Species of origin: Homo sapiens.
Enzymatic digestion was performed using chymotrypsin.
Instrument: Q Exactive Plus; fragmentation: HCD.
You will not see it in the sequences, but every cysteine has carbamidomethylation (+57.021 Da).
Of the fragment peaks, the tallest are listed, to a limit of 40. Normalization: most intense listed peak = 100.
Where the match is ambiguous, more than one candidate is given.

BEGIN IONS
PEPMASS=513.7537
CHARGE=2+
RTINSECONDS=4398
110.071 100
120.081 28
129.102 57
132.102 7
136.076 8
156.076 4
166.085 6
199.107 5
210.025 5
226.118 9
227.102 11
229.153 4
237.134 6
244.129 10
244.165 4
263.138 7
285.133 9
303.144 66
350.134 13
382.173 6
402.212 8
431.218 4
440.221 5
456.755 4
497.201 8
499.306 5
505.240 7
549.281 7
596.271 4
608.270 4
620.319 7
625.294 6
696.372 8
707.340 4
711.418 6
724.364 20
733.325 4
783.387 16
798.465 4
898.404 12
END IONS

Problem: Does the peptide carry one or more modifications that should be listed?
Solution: The answer is no.

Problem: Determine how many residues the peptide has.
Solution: Residues: 8.

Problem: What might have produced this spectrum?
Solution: KDYAFVHF
Reliability: 99%

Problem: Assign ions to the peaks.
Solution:
- 110.071: imm(H)
- 303.144: y2
- 120.081: imm(F)
- 724.364: b6
- 783.387: y6
- 350.134: internal DYA
- 898.404: y7
- 227.102: b2-NH3
- 244.129: b2
- 226.118: b2-H2O
- 285.133: y2-H2O
- 497.201: internal DYAF
- 696.372: a6
- 402.212: y3
- 136.076: imm(Y)
- 505.240: precursor-NH3 2+
- 620.319: y5
- 549.281: y4
- 237.134: internal VH
- 625.294: b5
- 166.085: y1
- 382.173: internal YAF
- 707.340: b6-NH3
- 431.218: b7 2+
- 608.270: b5-NH3

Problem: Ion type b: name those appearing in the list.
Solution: b2, b5, b6 and b7.

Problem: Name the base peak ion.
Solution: What appears at m/z 110.071 is imm(H), namely the immonium ion of histidine.

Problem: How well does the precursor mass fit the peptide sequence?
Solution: With a calculated m/z of 513.7558, the error comes to -4.1 ppm.